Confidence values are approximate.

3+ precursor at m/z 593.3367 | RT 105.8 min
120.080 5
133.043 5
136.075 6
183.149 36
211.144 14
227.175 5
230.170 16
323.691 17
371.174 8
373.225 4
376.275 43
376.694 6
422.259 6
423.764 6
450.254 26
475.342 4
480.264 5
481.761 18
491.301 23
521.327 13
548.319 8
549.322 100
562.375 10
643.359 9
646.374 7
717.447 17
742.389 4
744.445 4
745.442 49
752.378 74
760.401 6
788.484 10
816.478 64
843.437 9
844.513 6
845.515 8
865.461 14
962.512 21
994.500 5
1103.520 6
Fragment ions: y1 = 376.275, y2 = 491.301, y4 = 752.378, y4++ = 376.694, y5 = 865.461, y6 = 962.512, y6++ = 481.761, b2 = 450.254, b3 = 549.322, b4 = 646.374, b5 = 745.442, b6 = 816.478, a2 = 422.259, a3 = 521.327, a5 = 717.447, a6 = 788.484, internal-PI-CO = 183.149, internal-PI = 211.144, internal-PIC[+57.0215] = 371.174, imm C(cam) = 133.043, imm Y = 136.075, whole tag = 230.170
Likeliest peptide: [+229.1629]-GYVPVAPIC[+57.0215]TDK[+229.1629]
P(correct): 99%
Formula: C75[13C]8H134N16[15N]2O22S
Precursor error: +1.8 ppm
Explained intensity: 83%
Cleavages seen: 9 of 11
Protein: Putative protein-lysine deacylase ABHD14B (ABHD14B, A0ABI8A1N4)
Protein positions: 130-141
Taxon: Felis catus
Measured neutral mass: 1776.988 Da
Stretches of unproven order: G1-Y2, C9-T10

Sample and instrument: The biological material was derived from Felis catus. Tissue bead-beaten in RIPA, spiked with beta-lactoglobulin, reduced, alkylated, acetone precipitated, trypsin/Lys-C digested, TMT 6-plex labelled, pooled, RP and SCX cleaned; nanoLC-MS/MS on Orbitrap Fusion Lumos, three injections per TMT set. Sample details: material: kidney cortex. Enzyme used for proteolysis: trypsin. Which instrument? Orbitrap Fusion Lumos.